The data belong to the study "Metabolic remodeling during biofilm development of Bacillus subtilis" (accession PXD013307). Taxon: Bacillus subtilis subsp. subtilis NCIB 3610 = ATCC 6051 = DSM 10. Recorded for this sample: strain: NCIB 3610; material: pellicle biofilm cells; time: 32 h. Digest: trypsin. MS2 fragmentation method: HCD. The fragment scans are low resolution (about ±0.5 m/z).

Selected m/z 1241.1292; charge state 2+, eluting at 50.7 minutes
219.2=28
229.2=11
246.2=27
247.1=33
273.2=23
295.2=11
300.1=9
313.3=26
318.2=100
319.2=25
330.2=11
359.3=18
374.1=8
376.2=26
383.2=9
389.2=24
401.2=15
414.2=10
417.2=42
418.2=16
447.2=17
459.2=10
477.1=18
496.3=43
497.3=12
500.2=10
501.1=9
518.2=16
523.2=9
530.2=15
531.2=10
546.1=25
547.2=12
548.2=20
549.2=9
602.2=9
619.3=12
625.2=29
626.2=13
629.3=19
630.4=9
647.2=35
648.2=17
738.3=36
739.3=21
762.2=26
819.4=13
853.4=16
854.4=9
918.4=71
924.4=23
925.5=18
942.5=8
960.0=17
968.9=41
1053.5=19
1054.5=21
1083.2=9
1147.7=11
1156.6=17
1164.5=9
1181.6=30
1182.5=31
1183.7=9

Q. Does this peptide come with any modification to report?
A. No modifications to list.

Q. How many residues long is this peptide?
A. The peptide has 22 residues.

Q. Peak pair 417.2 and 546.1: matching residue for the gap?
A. The spacing of 128.9 matches glutamate (E), whose residue mass is 129.0.

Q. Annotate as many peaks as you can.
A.
246.2: y2
359.3: y3
496.3: y4
625.2: y5
738.3: y6
853.4: y7
924.4: y8
1053.5: y9
1181.6: y10
918.4: y16²⁺
968.9: y17²⁺
318.2: b3
417.2: b4
546.1: b5
647.2: b6
1164.5: y10-NH3
300.1: b3-H2O
629.3: b6-H2O
942.5: b9-NH3
389.2: a4
518.2: a5
619.3: a6
418.2: b4 iso1
497.3: y4 iso1
626.2: y5 iso1
630.4: b6-H2O iso1
648.2: b6 iso1
739.3: y6 iso1
854.4: y7 iso1

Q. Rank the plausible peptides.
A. AVFVETPTNPLMQEADIEHIAR
Assignment confidence: 0.99

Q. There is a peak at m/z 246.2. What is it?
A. The identity of the m/z 246.2 peak is y2: the last 2 residues (AR), charge 1+.